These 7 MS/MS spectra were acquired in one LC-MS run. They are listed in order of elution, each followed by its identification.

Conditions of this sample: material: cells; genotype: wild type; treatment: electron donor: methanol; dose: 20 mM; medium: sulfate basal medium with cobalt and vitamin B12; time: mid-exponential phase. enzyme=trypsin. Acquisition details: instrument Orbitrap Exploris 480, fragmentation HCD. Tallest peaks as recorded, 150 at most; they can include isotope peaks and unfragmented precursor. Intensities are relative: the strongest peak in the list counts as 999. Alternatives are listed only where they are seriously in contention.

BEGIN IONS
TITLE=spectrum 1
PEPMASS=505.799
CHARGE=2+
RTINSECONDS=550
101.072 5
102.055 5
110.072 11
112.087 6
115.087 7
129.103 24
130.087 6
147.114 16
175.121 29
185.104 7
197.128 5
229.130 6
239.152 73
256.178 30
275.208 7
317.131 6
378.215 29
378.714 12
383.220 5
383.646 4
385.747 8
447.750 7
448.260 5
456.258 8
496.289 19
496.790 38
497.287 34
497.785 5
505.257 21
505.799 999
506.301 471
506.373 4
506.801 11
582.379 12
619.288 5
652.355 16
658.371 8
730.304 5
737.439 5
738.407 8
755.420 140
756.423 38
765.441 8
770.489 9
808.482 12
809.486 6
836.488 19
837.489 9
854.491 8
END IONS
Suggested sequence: VRPGAGNIAR
Confidence in the match: 0.99
Lower-ranked matches: none close
Assignments:
ion	m/z
prec++	505.799
prec++ isotope	506.301
y8	755.420
b2-NH3	239.152
y8 isotope	756.423
prec-H2O++	496.790
prec-H2O++ isotope	497.287
b2	256.178
y8++	378.215
y1	175.121
b9	836.488
b7	652.355
a9	808.482
y8++ isotope	378.714
prec++ 2nd isotope	506.801
b9 isotope	837.489
y8-NH3	738.407
y7	658.371
b8	765.441
y9++	456.258
y9-NH3++	447.750
imm. R-NH3	112.087
y2-NH3	229.130
a9 isotope	809.486
prec-H2O++ 2nd isotope	497.785
b8++	383.220

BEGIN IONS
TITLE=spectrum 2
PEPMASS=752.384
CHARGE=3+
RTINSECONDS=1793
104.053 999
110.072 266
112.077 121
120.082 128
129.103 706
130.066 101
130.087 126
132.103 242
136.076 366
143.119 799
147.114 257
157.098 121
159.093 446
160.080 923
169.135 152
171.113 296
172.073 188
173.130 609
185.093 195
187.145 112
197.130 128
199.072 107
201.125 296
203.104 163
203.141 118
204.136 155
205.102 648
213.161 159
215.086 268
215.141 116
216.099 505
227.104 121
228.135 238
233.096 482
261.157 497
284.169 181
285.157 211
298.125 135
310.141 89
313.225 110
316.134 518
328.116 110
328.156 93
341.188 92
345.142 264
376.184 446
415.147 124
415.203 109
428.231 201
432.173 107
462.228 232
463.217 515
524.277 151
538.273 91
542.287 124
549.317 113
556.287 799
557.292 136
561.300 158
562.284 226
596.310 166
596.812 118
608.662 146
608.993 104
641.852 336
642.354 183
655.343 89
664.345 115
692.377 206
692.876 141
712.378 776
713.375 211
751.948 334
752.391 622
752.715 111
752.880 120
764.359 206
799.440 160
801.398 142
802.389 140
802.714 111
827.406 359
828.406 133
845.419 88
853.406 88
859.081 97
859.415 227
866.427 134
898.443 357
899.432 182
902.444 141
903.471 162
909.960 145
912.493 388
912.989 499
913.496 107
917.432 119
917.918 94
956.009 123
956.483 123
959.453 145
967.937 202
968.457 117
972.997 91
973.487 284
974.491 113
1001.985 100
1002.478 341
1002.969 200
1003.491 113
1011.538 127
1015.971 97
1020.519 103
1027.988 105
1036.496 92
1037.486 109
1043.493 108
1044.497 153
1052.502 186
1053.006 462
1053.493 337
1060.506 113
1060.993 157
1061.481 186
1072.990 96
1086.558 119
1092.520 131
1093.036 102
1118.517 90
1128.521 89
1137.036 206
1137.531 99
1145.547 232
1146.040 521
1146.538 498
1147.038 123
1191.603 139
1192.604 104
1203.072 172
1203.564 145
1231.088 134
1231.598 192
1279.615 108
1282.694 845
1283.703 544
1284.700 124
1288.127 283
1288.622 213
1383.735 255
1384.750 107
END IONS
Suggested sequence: TNESPETLTPVIATHDFQVR
Confidence in the match: 0.99
Lower-ranked matches: none close
Assignments:
ion	m/z
y11	1282.694
y11 isotope	1283.703
b2	216.099
y16++ isotope	912.989
y16++	912.493
b10-NH3	1053.493
y11++	641.852
y8	973.487
imm. H	110.072
b3	345.142
y12	1383.735
y12++	692.377
b10-H2O	1052.502
y11++ isotope	642.354
y16-H2O++	903.471
y14++	799.440
y6	801.398
y12++ isotope	692.876
y7	902.444
imm. F	120.082
y18-H2O++	1011.538
b4-NH3	415.147
y11 2nd isotope	1284.700
internal-PETLT	542.287
y17++	956.009
y9	1086.558
y5	664.345
y4	549.317
y8 isotope	974.491
b3-NH3	328.116
b4	432.173
y16++ 2nd isotope	913.496
b2-NH3	199.072
y12 isotope	1384.750
y18++	1020.519

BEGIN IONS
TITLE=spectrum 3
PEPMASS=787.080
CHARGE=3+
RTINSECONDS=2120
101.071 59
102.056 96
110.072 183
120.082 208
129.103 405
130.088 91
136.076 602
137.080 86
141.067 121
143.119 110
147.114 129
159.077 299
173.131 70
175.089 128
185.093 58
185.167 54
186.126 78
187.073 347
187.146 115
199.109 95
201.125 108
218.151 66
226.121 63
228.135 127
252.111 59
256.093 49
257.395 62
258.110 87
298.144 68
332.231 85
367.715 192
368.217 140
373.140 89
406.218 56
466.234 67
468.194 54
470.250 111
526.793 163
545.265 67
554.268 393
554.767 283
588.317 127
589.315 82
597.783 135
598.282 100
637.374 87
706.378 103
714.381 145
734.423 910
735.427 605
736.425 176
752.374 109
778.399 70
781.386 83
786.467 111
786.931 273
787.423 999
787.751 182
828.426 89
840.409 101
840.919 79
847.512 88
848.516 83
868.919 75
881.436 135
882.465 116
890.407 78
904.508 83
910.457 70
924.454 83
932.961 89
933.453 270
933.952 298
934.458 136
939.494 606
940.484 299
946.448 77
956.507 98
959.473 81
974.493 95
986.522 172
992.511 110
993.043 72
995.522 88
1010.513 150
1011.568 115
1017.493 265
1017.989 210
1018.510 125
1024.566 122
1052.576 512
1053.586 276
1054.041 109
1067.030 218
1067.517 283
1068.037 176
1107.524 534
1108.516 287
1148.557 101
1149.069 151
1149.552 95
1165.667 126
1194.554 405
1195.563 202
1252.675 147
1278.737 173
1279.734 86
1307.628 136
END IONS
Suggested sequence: VRLTDEPAGLLSPEEYEELAK
Confidence in the match: 0.99
Lower-ranked matches: none close
Assignments:
ion	m/z
b9	939.494
imm. Y	136.076
y9	1107.524
b10	1052.576
y1-H2O	129.103
y10	1194.554
y9++	554.268
y9++ isotope	554.767
b10 isotope	1053.586
y10 isotope	1195.563
b10++	526.793
b12	1252.675
b6	714.381
y11	1307.628
y10++	597.783
y7	881.436
y1	147.114
b11	1165.667
b8	882.465
b9++	470.250
y6	752.374
y2-NH3	201.125
y10++ isotope	598.282
imm. E	102.056
y1-NH3	130.088
imm. Y isotope	137.080
y9-H2O++	545.265
y2	218.151
internal-PAG	226.121
b7++	406.218

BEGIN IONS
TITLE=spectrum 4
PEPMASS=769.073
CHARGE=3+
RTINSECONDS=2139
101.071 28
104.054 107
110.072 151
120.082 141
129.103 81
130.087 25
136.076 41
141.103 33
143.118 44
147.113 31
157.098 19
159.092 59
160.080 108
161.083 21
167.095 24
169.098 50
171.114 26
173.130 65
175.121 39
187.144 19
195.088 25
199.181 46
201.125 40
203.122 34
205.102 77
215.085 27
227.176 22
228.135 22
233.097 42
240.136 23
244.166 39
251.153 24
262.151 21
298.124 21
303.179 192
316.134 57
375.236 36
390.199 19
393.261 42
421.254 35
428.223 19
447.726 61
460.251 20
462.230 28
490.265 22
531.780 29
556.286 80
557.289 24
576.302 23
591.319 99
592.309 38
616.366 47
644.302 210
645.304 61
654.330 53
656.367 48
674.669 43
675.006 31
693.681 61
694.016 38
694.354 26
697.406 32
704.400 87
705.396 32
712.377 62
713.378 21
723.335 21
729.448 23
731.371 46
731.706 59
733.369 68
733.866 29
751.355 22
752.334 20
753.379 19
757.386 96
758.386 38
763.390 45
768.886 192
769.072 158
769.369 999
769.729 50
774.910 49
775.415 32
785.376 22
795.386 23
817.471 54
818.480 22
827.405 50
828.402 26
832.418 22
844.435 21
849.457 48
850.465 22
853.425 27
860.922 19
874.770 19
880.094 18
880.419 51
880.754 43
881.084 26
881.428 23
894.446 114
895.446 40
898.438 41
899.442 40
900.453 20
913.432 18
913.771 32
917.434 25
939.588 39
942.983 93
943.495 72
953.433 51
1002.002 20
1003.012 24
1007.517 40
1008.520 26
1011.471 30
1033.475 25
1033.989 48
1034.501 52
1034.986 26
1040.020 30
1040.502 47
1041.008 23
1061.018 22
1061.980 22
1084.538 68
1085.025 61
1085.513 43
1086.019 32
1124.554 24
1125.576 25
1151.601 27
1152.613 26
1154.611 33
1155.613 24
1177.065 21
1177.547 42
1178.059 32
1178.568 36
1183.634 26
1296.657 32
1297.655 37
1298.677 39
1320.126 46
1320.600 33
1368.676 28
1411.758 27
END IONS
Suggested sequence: ILGHSTADLTAAFLHLPEDQR
Confidence in the match: 0.99
Lower-ranked matches: none close
Assignments:
ion	m/z
y5	644.302
y2	303.179
prec+++	769.072
imm. H	110.072
imm. F	120.082
y7	894.446
b6-H2O	591.319
y6	757.386
y17++	942.983
y19+++	693.681
y5 isotope	645.304
y7++	447.726
b15++	774.910
a2	199.181
prec-NH3+++	763.390
a4	393.261
y8	1007.517
y7 isotope	895.446
b13	1298.677
y1	175.121
y6 isotope	758.386
y19+++ isotope	694.016
y11 isotope	1297.655
b4	421.254
y9	1154.611
b15++ isotope	775.415
y11	1296.657
y19++	1040.020
b11-H2O++	531.780
imm. Q	101.071
b14	1411.758
b12	1151.601
y19+++ 2nd isotope	694.354
y8 isotope	1008.520
b12 isotope	1152.613
y9 isotope	1155.613
y18-NH3++	1003.012
b12++	576.302
b8	795.386
b2	227.176
b19++	1002.002

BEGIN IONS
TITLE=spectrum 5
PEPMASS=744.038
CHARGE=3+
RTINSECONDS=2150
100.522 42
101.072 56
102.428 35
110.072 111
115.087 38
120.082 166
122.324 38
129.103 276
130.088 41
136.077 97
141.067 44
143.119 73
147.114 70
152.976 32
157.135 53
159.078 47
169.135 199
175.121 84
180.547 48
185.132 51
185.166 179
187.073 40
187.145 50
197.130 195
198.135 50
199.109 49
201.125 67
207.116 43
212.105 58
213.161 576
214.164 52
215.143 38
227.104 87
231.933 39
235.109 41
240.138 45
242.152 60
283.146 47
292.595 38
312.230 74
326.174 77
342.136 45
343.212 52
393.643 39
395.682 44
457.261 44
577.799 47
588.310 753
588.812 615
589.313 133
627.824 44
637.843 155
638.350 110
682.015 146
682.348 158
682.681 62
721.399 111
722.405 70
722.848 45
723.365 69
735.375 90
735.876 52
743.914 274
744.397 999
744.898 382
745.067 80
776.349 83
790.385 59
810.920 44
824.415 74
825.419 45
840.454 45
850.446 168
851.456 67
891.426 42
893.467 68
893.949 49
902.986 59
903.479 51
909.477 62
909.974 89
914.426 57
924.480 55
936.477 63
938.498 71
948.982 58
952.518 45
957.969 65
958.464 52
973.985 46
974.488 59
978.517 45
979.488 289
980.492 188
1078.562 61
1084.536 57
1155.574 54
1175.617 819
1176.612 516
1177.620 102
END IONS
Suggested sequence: GEPEDGYVSIVFLTHEAPNR
Confidence in the match: 0.90
Lower-ranked matches: none close
Assignments:
ion	m/z
imm. F	120.082
y18+++ isotope	682.348
y18+++	682.015
imm. H	110.072
imm. Y	136.077
y16++ isotope	909.974
y1	175.121
y7	824.415
y6	723.365
y16++	909.477
y18+++ 2nd isotope	682.681
y17++ isotope	974.488
a2	159.078
y17++	973.985
y7 isotope	825.419
y4	457.261
b2	187.073

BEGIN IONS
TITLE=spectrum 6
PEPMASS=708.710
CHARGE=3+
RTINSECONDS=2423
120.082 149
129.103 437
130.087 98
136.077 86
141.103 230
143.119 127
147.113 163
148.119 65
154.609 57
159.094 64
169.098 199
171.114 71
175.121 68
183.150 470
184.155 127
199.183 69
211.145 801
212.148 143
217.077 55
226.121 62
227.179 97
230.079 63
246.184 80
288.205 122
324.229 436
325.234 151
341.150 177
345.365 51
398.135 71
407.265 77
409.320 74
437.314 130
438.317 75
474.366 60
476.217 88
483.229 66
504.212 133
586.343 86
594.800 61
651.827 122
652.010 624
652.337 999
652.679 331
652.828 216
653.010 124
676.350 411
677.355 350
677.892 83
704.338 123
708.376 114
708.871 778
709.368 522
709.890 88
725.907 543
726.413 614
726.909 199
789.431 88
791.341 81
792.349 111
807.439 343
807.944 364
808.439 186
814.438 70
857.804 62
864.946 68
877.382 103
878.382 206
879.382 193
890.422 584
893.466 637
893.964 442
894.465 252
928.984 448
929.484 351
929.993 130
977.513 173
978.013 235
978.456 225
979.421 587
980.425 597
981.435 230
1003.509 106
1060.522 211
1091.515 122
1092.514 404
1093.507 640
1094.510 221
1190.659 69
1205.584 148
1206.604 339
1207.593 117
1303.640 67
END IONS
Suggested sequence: AVPAGDYPPELAELRDALAR
Confidence in the match: 0.90
Lower-ranked matches: none close
Assignments:
ion	m/z
y16++	893.466
y18+++	652.010
y13++ isotope	726.413
y13++	725.907
y17++	928.984
y16++ isotope	893.964
y14++ isotope	807.944
y17++ isotope	929.484
y14++	807.439
y16++ 2nd isotope	894.465
y18++ isotope	978.013
y13++ 2nd isotope	726.909
y14++ 2nd isotope	808.439
y18++	977.513
y17++ 2nd isotope	929.993
a2	143.119
imm. Y	136.077
b2	171.114
y15++	864.946
y1	175.121
Further peaks fit a co-eluting peptide: GANDGIWDWDLR/2 at m/z 709.33, with y2 288.205, y5 704.338, y6 890.422, y7 1003.509, y8 1060.522

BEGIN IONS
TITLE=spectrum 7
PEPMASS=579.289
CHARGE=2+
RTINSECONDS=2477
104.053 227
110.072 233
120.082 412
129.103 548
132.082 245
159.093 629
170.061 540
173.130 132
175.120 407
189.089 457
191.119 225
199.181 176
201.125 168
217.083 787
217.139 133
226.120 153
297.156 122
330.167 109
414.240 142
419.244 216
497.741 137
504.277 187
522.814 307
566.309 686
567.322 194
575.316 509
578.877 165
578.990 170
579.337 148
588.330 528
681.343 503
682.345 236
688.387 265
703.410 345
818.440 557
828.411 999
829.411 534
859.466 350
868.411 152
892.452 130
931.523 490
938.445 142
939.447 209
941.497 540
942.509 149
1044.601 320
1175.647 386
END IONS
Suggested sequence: SEIFDFPFR
Confidence in the match: 0.99
Lower-ranked matches: none close
Assignments:
ion	m/z
y6	828.411
b2	217.083
y4	566.309
y7	941.497
y6 isotope	829.411
y5	681.343
a2	189.089
imm. F	120.082
y1	175.120
y5 isotope	682.345
y3	419.244
b3	330.167
Further peaks fit a co-eluting peptide: WADKVGGDISIMLLDKASLER/4 at m/z 580.07, with y5 575.316, y7 818.440, y8 931.523, y10 1175.647